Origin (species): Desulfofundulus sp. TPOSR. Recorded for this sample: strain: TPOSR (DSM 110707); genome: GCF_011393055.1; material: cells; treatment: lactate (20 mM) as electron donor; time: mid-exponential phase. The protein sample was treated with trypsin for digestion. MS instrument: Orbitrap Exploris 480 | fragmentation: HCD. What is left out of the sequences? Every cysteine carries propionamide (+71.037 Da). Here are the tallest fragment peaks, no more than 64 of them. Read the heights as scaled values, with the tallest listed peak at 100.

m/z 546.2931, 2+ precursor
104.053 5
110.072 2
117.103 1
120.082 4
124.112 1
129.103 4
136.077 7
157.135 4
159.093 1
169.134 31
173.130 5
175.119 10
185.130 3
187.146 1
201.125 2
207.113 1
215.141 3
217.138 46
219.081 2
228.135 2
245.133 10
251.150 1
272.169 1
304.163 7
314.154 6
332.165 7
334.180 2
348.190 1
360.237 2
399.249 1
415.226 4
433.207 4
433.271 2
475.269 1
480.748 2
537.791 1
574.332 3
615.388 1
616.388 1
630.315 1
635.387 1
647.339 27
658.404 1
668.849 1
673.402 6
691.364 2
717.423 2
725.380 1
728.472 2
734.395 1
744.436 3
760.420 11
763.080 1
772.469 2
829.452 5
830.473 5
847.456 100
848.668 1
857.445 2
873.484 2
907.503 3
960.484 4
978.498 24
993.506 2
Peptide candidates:
#1 IMSLTLEER [firm, 99%]
Mods: none
Monoisotopic mass: 1090.5692 Da
Precursor mass error: +2.2 ppm
Cleavages seen: 7 of 8
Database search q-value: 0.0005
Protein match: L-threonine dehydratase catabolic TdcB (SAMN02745219_00760, A0A1M6CUN2)
Annotated peaks: 104.053 (immonium M) | 173.130 (SL-CO internal) | 175.119 (y1) | 187.146 (LT-CO internal) | 201.125 (SL internal) | 215.141 (LT internal) | 217.138 (a2) | 219.081 (MS internal) | 245.133 (b2) | 304.163 (y2) | 314.154 (b3-H2O) | 332.165 (b3) | 415.226 (y7-H2O(2+)) | 433.207 (y3) | 480.748 (y8-H2O(2+)) | 630.315 (y5-NH3) | 647.339 (y5) | 760.420 (y6) | 829.452 (y7-H2O) | 847.456 (y7) | 960.484 (y8-H2O) | 978.498 (y8)